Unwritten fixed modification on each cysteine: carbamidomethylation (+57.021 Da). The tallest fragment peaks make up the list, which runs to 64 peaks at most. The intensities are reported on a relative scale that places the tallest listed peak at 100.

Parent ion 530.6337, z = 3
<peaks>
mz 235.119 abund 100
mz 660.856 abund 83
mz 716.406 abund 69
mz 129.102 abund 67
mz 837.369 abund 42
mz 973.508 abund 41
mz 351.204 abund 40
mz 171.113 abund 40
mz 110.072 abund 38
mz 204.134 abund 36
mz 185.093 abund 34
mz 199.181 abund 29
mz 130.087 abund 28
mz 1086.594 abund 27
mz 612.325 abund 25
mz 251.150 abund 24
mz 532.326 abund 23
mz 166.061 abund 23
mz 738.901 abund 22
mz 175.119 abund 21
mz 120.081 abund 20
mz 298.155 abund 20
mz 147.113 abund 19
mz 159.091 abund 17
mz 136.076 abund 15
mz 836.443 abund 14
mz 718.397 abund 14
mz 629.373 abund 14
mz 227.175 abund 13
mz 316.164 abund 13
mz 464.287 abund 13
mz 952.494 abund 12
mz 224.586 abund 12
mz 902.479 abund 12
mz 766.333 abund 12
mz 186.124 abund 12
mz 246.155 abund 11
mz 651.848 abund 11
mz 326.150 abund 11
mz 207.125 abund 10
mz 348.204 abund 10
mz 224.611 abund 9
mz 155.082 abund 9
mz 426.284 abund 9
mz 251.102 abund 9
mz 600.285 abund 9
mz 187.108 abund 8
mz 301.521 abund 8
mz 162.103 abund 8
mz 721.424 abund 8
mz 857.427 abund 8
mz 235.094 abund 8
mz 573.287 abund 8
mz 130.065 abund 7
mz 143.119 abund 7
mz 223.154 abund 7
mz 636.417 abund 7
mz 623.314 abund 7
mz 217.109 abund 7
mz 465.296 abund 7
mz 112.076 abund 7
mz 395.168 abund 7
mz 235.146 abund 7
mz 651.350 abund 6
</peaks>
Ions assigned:
m/z 147.113: y1
m/z 204.134: y2
m/z 351.204: y3
m/z 464.287: y4
m/z 721.424: y6
m/z 836.443: y7
m/z 973.508: y8
m/z 1086.594: y9
m/z 612.325: y10(2+)
m/z 660.856: y11(2+)
m/z 738.901: y13(2+)
m/z 171.113: b2
m/z 129.102: y1-H2O
m/z 130.087: y1-NH3
m/z 186.124: y2-H2O
m/z 187.108: y2-NH3
m/z 651.848: y11-H2O(2+)
m/z 143.119: a2
m/z 348.204: int(PHL)
m/z 600.285: int(PHLHD)
m/z 110.072: H immonium
m/z 120.081: F immonium
Suggested sequence: IGVPHLHDEKIFGK
Match probability: 99%
Alternatives: -
Molecular formula: C74H116N20O19; Calculated mass: 1588.8726 Da; Precursor error: +4.2 ppm

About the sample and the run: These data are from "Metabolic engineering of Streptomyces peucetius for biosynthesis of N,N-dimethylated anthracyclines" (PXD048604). Sample: Streptomyces peucetius subsp. caesius. For digestion, trypsin was used. Run on Q Exactive HF, fragmented with HCD.